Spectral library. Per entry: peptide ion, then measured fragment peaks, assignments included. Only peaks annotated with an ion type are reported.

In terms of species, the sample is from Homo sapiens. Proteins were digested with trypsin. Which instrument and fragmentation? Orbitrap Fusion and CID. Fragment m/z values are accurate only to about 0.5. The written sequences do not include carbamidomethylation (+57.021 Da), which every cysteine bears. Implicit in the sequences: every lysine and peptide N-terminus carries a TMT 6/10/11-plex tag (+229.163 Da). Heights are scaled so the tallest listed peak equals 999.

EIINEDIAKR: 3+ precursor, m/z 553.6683
	175.22:86 y1
	416.47:677 y5^2+
	480.87:71 y6^2+
	532.14:98 y2
	594.46:113 y8^2+
	651.13:349 y9^2+
	742.78:789 b9^2+
	828.56:255 b5
	943.31:999 b6
	944.36:323 b6 13C
Match probability: 99%